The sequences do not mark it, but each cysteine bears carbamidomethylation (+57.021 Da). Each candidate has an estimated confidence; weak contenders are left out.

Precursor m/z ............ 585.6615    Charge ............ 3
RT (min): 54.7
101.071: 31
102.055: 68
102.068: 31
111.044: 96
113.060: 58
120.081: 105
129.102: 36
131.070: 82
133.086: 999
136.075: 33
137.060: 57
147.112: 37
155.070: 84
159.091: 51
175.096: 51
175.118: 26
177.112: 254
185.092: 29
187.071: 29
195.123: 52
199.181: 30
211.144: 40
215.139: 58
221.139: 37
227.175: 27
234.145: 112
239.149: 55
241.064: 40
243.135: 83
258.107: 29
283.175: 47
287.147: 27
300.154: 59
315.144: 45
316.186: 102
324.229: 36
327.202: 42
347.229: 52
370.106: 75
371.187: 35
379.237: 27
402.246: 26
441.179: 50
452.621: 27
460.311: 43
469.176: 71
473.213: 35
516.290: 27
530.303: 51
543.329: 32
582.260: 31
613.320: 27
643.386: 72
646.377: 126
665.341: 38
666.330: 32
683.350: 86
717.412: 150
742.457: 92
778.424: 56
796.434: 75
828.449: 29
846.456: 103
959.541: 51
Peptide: WQGTPLLLEAGELISK
Confidence: 0.99
Calculated mass: 1753.9614 Da; Mass error: +0.7 ppm; Bonds covered: 11 of 15; Precursor neutral mass: 1753.963 Da
Identified fragments: 147.112 = y1 +K | 234.145 = y2 +S | 347.229 = y3 +I | 460.311 = y4 +L | 646.377 = y6 +GE | 717.412 = y7 +A | 846.456 = y8 +E | 959.541 = y9 +L | 315.144 = b2 +WQ | 473.213 = b4 +GT | 683.350 = b6 +PL | 796.434 = b7 +L | 129.102 = y1-H2O | 828.449 = y8-H2O | 665.341 = b6-H2O | 666.330 = b6-NH3 | 778.424 = b7-H2O | 287.147 = a2 | 258.107 = internal-EAG | 300.154 = internal-GEL | 324.229 = internal-PLL | 101.071 = immonium Q | 102.055 = immonium E | 159.091 = immonium W

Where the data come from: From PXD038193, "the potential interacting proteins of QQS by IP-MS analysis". Derived from Arabidopsis thaliana. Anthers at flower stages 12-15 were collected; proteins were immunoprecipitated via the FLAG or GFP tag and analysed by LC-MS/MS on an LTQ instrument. Experimental condition: material: anthers; time: flower stage 12-15; genotype: wild type; extract: anti-FLAG immunoprecipitation. Proteins were cut into peptides with trypsin. Mass spectrometer LTQ, fragmentation HCD.